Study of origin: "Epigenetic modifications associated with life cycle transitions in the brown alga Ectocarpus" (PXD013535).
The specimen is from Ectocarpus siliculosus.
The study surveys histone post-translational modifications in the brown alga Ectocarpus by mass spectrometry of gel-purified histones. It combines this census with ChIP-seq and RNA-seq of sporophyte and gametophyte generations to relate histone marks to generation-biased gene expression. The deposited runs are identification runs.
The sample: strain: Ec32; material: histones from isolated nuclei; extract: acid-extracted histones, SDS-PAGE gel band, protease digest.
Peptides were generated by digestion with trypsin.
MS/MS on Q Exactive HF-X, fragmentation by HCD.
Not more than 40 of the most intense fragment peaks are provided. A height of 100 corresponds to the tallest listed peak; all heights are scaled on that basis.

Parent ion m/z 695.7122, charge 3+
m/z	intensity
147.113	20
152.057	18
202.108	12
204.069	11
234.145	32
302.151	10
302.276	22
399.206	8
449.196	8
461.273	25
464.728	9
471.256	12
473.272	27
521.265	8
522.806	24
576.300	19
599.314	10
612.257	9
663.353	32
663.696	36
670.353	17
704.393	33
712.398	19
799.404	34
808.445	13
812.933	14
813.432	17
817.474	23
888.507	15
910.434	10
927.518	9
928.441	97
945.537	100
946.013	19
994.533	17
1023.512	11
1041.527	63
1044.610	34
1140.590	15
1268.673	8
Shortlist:
1. PPGFASLEELVGALKDAGVSK: 0.99
PTMs: none
Formula: C94H153N23O30
Intensity explained: 77%
Protein: U-box domain-containing protein (Esi_0002_0265, D7FQB4)
Measured neutral mass: 2084.115 Da
Ions assigned: 147.11 y1 | 234.15 y2 | 302.15 PGF internal | 399.21 b4 | 461.27 y5 | 473.27 y10^2 | 522.81 y11^2 | 576.30 y6 | 670.35 b7 | 704.39 y7 | 799.40 b8 | 808.45 y16^2 | 812.93 b16^2 | 813.43 b16^2 iso1 | 817.47 y8 | 888.51 y9 | 910.43 b9-H2O | 927.52 y10-H2O | 928.44 b9 | 945.54 y10 | 946.01 y19^2 | 994.53 y20^2 | 1023.51 b10-H2O | 1041.53 b10 | 1044.61 y11 | 1140.59 b11